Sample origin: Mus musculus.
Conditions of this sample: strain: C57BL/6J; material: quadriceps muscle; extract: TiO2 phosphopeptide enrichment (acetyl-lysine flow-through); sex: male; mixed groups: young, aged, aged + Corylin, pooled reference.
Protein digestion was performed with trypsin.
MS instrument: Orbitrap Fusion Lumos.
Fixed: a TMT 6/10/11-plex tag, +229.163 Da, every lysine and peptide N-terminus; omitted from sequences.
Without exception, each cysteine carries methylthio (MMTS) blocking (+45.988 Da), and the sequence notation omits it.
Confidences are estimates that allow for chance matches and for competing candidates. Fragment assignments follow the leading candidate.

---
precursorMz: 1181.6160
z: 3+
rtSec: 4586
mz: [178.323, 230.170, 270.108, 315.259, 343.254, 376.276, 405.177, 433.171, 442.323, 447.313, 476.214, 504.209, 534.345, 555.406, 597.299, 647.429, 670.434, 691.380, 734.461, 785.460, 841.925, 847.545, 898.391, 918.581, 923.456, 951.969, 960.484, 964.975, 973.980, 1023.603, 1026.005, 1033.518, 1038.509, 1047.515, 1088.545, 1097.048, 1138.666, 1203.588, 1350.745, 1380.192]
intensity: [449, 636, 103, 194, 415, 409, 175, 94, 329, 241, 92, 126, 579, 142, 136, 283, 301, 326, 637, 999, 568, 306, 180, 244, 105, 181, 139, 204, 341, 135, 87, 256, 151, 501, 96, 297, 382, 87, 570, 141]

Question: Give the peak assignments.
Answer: 376.28 -> y1, 447.31 -> y2, 534.35 -> y3, 647.43 -> y4, 734.46 -> y5, 847.55 -> y6, 918.58 -> y7, 1138.67 -> y9, 1350.75 -> y11, 1203.59 -> y20^2, 343.25 -> b1, 442.32 -> b2, 555.41 -> b3, 670.43 -> b4, 785.46 -> b5, 691.38 -> b10^2, 841.93 -> b13^2, 923.46 -> b14^2, 973.98 -> b15^2, 1047.52 -> b16^2, 1097.05 -> b17^2, 1023.60 -> b7-NH3, 964.98 -> b15-H2O^2, 1038.51 -> b16-H2O^2, 1088.55 -> b17-NH3^2, 315.26 -> a1, 270.11 -> PDG internal, 433.17 -> PDGY internal, 504.21 -> PDGYA internal, 230.17 -> whole tag

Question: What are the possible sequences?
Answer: LVIDDVRPEDEGDYTFVPDGYALSLSAK, probability 99%